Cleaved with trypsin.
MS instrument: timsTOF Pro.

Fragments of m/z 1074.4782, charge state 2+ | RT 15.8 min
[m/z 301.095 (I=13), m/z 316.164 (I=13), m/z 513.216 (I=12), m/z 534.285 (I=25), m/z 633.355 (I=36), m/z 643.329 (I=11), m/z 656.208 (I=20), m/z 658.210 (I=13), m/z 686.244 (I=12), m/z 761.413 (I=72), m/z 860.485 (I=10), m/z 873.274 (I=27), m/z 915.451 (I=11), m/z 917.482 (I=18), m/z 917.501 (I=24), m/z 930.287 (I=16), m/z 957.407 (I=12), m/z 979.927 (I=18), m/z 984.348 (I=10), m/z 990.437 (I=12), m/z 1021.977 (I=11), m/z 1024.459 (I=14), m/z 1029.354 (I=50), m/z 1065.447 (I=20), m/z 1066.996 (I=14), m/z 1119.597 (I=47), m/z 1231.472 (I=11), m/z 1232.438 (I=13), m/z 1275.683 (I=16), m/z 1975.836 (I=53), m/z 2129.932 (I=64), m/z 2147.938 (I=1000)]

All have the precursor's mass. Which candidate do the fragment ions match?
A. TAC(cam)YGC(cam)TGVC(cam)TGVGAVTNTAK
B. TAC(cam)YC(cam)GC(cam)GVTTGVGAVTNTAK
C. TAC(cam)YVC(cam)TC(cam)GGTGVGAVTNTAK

B
Matched b and y ions by option: 7 for A, 12 for B and 7 for C.

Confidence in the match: 99%
Annotated peaks:
534.285,y5
633.355,y6
656.208,b5
761.413,y8
860.485,y9
873.274,b7
917.501,y10
930.287,b8
979.927,y19-17^2
1029.354,b9
1119.597,y12
1275.683,y14
1975.836,y19
2147.938,precursor